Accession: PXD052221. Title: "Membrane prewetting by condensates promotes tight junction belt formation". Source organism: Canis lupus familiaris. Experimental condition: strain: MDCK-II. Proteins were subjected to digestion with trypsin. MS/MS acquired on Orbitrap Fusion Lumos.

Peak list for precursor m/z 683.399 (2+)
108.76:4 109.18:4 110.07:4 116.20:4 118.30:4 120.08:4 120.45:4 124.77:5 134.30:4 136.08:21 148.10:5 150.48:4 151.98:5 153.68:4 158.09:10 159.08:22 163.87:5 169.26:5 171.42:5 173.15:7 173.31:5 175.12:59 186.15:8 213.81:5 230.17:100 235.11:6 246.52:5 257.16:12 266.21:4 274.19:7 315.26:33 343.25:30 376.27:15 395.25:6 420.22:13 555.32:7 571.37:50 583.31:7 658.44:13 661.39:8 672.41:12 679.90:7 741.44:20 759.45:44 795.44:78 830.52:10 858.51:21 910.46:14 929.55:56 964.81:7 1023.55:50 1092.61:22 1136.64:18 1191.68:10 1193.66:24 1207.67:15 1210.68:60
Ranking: {"(tmt)-ILDTSVAYVR": "99%"}
Modified residues: a TMT 6/10/11-plex tag on the N-terminus
Elemental formula: C59[13C]4H105N14[15N]O18
Calculated mass: 1364.7867 Da
Matched intensity: 68%
Cleavages seen: 9 of 9
Source protein: plus-end-directed kinesin ATPase (KIF1B, A0A8C0RFC0)
Residues: 1660-1669
Organism: Canis lupus
Peaks accounted for: 230.17 -> whole tag, 795.44 -> y7, 175.12 -> y1, 929.55 -> b7, 1023.55 -> y9, 571.37 -> b3, 759.45 -> b5, 315.26 -> a1, 343.25 -> b1, 1092.61 -> b8, 858.51 -> b6, 136.08 -> immonium Y, 741.44 -> b5-H2O, 910.46 -> y8, 420.22 -> y3-NH3, 257.16 -> y2-NH3, 672.41 -> b4, 158.09 -> y1-NH3, 1191.68 -> b9, 830.52 -> a6, 274.19 -> y2, 235.11 -> int AY